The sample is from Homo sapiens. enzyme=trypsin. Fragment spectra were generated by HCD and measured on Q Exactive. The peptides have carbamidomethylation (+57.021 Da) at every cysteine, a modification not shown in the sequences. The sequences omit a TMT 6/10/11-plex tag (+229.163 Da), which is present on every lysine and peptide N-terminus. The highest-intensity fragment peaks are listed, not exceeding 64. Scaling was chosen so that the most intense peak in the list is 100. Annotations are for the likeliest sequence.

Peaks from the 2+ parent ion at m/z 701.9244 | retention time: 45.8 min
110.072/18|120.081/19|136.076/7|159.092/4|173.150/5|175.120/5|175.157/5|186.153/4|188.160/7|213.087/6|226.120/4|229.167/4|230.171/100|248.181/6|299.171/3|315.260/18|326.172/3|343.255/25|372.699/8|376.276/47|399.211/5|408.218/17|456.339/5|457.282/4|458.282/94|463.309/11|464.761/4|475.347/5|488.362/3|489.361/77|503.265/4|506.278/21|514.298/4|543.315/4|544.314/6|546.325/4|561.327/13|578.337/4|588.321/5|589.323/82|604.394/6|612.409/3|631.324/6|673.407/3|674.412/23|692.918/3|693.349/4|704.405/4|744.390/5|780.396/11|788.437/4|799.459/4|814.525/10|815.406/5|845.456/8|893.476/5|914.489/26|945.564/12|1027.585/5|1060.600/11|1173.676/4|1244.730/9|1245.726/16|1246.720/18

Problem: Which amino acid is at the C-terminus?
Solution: K, lysine.

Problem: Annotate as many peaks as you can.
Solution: 213.09 is int. PD | 230.17 is tag ion | 315.26 is a1 | 326.17 is int. IPD | 343.26 is b1 | 376.28 is y1 | 458.28 is b2 | 489.36 is y2 | 561.33 is a3 | 589.32 is b3 | 604.39 is y3 | 692.92 is p-H2O²⁺ | 799.46 is b5 | 814.53 is y5 | 914.49 is b6 | 945.56 is y6 | 1060.60 is y7

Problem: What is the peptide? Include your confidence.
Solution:
1. LDMIPDLK (confidence 98%)
Apparently also in the isolation window: FHTEALTALLSDDSK/3 at m/z 702.72, with 463.31 is y2 | 514.30 is b2 | 578.34 is y3 | 744.39 is b4 | 780.40 is y5 | 893.48 is y6